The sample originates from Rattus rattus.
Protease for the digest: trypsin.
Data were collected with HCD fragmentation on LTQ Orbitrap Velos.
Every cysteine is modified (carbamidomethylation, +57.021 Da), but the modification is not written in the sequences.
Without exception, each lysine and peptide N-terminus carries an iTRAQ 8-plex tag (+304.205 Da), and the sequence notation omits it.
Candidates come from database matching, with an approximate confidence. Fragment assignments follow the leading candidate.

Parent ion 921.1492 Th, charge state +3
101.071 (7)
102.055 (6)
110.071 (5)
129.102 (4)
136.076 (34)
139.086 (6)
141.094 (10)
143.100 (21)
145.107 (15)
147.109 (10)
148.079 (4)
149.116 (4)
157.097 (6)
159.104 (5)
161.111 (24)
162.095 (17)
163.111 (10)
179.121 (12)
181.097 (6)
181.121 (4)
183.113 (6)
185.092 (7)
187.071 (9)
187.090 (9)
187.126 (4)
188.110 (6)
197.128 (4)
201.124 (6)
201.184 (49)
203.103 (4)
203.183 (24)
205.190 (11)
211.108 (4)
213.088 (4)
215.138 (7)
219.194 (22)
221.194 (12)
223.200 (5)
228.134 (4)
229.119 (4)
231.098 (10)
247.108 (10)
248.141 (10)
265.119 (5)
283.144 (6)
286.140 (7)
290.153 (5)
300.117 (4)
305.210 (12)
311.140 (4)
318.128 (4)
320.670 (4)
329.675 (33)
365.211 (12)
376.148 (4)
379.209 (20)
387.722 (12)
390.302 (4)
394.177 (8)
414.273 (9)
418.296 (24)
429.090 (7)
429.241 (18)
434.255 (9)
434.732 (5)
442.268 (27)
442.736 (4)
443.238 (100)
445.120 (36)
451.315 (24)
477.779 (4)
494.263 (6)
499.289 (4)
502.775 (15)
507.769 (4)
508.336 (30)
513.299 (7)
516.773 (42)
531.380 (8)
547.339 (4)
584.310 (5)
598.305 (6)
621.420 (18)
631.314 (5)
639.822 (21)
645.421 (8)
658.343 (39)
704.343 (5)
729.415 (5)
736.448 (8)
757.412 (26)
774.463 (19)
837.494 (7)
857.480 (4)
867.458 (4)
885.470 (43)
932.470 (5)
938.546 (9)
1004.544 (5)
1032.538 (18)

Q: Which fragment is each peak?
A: 451.315: y1; 508.336: y2; 621.420: y3; 736.448: y4; 837.494: y5; 938.546: y6; 442.268: b1; 658.343: b3; 329.675: b3^2; 757.412: b4; 379.209: b4^2; 885.470: b5; 443.238: b5^2; 1032.538: b6; 516.773: b6^2; 598.305: b7^2; 320.670: b3-H2O^2; 867.458: b5-H2O; 507.769: b6-H2O^2; 639.822: b8-H2O^2; 704.343: b9-H2O^2; 414.273: a1; 729.415: a4; 857.480: a5; 1004.544: a6; 129.102: internal VG-CO; 157.097: internal VG; 185.092: internal TT-H2O; 187.071: internal GE; 197.128: internal IT-H2O; 201.124: internal EV-CO; 203.103: internal TT; 211.108: internal EV-H2O; 213.088: internal TE-H2O; 215.138: internal IT; 228.134: internal VQ; 229.119: internal EV; 231.098: internal TE; 247.108: internal YT-H2O; 265.119: internal YT; 283.144: internal FY-CO; 286.140: internal EVG; 300.117: internal TTD-H2O; 311.140: internal FY; 318.128: internal TTD; 101.071: immonium Q; 102.055: immonium E; 110.071: immonium H; 136.076: immonium Y; 305.210: cleaved tag

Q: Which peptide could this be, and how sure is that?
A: HTDVQFYTEVGEITTDLGK, high